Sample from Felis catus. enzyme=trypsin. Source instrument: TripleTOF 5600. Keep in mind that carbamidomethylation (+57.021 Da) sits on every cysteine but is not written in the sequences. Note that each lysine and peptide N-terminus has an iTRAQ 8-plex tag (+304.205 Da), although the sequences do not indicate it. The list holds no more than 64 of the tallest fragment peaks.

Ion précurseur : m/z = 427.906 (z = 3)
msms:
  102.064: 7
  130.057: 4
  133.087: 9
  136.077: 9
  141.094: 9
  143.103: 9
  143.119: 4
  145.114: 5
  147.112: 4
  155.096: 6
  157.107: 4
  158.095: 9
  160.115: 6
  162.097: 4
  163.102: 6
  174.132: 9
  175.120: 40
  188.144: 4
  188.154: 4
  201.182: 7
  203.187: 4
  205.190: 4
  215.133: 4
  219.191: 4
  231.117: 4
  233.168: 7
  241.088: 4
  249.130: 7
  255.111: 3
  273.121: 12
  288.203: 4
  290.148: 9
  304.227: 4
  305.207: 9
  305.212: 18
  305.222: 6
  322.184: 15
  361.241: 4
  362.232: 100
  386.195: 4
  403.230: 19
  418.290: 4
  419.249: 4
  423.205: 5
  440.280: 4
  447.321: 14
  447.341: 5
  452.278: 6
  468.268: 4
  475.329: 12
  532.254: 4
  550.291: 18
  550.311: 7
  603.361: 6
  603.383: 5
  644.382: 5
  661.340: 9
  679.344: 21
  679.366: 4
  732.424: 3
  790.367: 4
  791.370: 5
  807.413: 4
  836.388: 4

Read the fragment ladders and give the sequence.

The precursor has m/z 427.906 and charge 3+, which gives a neutral mass of 1280.696 Da.

The y series is read from the C-terminus and starts from water plus a proton (19.018):
y1 175.120: +156.102 = R
y2 290.148: +115.028 = D
y3 403.230: +113.082 = L/I
y4 550.291: +147.061 = F
y5 679.344: +129.053 = E
y6 807.413: +128.069 = Q
Last y ion to whole peptide (MH+): 474.29 = a stretch of undetermined residues

b ladder (N-terminus first), start = proton (1.007):
b1 362.232: +361.225 = G with the terminal +304.21
b2 475.329: +113.097 = L/I
b3 603.383: +128.054 = Q
b4 732.424: +129.041 = E

Spectrum assigned to GLQEFLDR (calc. 1280.703 Da). The masses do not tell L from I, so that choice is not read from the ladders.

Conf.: near certain, 99%
Annotation:
- y1-NH3, 158.095
- y1, 175.120
- y2-NH3, 273.121
- y2, 290.148
- b1, 362.232
- y3, 403.230
- a2, 447.321
- b2, 475.329
- y4, 550.291
- b3, 603.383
- y5-H2O, 661.340
- y5, 679.344
- b4, 732.424
- y6-NH3, 790.367
- y6, 807.413